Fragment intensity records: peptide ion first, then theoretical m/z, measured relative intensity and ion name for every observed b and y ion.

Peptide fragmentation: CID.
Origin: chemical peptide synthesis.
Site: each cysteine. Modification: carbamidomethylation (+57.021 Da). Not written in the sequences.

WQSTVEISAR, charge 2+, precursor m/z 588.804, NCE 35
-----
246.16/2 y2+
315.15/24 b2+
333.19/10 y3+
402.18/3 b3+
446.27/8 y4+
495.76/2 y9++
503.22/2 b4+
575.31/17 y5+
602.29/2 b5+
674.38/8 y6+
731.34/2 b6+
775.43/12 y7+
844.42/7 b7+
862.46/100 y8+
990.52/3 y9+
-----

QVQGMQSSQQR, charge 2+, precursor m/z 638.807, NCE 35
-----
303.18/42 y2+
356.19/3 b3+
431.24/42 y3+
432.70/6 y7++
461.21/6 y8++
518.27/61 y4+
525.24/33 y9++
544.25/28 b5+
574.78/8 y10++
605.30/100 y5+
672.31/14 b6+
733.36/81 y6+
759.35/19 b7+
846.38/6 b8+
864.40/8 y7+
921.42/28 y8+
974.44/6 b9+
1049.48/19 y9+
1102.49/8 b10+
-----

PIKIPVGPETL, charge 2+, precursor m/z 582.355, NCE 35
-----
211.14/17 b2+
233.15/8 y2+
324.73/1 b6++
339.24/25 b3+
452.32/50 b4+
459.24/18 y4+
466.28/16 b9++
477.29/5 y9++
516.27/100 y5+
533.83/9 y10++
549.38/12 b5+
615.33/4 y6+
648.44/26 b6+
705.47/8 b7+
712.39/54 y7+
802.52/3 b8+
825.47/47 y8+
931.56/11 b9+
953.57/38 y9+
1032.61/5 b10+
1066.65/5 y10+
-----

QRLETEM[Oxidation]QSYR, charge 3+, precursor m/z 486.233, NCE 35
-----
277.14/5 y4++
285.17/5 b2+
338.18/21 y2+
350.66/100 y5++
379.20/37 b6++
398.25/5 b3+
415.18/11 y6++
425.21/68 y3+
452.71/63 b7++
465.70/37 y7++
516.74/16 b8++
527.29/26 b4+
553.27/100 y4+
560.26/16 b9++
586.77/11 y9++
628.34/16 b5+
700.31/63 y5+
757.38/42 b6+
-----